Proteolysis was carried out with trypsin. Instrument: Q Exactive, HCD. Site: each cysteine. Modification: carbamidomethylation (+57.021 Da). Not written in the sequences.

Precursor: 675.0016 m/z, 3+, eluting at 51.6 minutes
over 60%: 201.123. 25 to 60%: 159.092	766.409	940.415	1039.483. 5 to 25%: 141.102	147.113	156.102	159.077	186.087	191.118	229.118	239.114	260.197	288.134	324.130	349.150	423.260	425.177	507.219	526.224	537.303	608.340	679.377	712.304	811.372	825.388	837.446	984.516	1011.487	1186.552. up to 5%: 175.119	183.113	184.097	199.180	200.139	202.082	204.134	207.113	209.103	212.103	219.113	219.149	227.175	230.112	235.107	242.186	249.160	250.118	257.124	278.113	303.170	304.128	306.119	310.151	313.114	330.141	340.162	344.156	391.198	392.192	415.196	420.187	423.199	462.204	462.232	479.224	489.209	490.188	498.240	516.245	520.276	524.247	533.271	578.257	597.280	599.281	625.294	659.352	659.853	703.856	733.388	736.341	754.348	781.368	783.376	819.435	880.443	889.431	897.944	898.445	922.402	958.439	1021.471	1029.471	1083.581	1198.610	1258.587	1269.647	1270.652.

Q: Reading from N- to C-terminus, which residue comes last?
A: K = lysine.

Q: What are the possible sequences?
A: DIWTTHADVFASAANYLK
Certainty: 0.99

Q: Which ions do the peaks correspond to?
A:
mz,ion
147.113,y1
159.077,AS internal
159.092,Imm-W
186.087,AN internal
191.118,FA-CO internal
201.123,a2
209.103,HA internal
212.103,ASA-H2O internal
219.113,FA internal
229.118,b2
230.112,ASA internal
239.114,TH internal
242.186,y2-H2O
250.118,NY-CO internal
257.124,AAN internal
260.197,y2
278.113,NY internal
288.134,WT internal
310.151,THA internal
324.130,HAD internal
340.162,TTH internal
344.156,SAAN internal
349.150,ANY internal
391.198,NYL internal
415.196,b3
420.187,AANY internal
423.199,HADV internal
423.260,y3
425.177,THAD internal
462.232,ANYL internal
498.240,b4-H2O
516.245,b4
520.276,y4-NH3
537.303,y4
599.281,b5-H2O
608.340,y5
679.377,y6
703.856,y13²⁺
736.341,b6-H2O
754.348,b6
766.409,y7
819.435,y8-H2O
825.388,b7
837.446,y8
889.431,y16-NH3²⁺
897.944,y16²⁺
898.445,y16²⁺ iso1
922.402,b8-H2O
940.415,b8
984.516,y9
1011.487,a9
1021.471,b9-H2O
1039.483,b9
1083.581,y10
1186.552,b10
1198.610,y11
1269.647,y12
1270.652,y12 iso1

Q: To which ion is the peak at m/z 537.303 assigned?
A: The identity of the m/z 537.303 peak is y4: the last 4 residues (NYLK), charge 1+.